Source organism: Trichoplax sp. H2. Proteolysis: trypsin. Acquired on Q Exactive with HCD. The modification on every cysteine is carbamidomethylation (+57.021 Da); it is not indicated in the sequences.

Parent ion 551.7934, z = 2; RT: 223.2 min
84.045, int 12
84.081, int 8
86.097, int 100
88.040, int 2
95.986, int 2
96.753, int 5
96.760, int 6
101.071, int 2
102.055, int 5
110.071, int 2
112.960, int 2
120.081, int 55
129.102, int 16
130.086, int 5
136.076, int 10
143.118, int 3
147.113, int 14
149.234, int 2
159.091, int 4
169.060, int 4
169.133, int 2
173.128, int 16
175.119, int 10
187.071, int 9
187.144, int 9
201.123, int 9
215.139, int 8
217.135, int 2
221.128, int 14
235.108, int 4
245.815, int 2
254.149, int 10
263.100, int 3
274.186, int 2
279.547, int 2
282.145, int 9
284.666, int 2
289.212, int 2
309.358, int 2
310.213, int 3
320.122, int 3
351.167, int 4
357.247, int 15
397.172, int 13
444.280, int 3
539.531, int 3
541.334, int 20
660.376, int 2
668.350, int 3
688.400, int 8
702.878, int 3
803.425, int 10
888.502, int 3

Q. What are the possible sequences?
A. EGIDFPSPLK
Match probability: 99%

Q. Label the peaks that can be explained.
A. 84.045: imm. E-18; 84.081: imm. K-17; 86.097: imm. L/I; 88.040: imm. D; 102.055: a1; 120.081: imm. F; 129.102: y1-18; 130.086: y1-17; 147.113: y1; 169.060: b2-18; 187.071: b2; 235.108: int. DF-28; 263.100: int. DF; 282.145: b3-18; 357.247: y3; 397.172: b4-18; 444.280: y4; 541.334: y5; 688.400: y6; 803.425: y7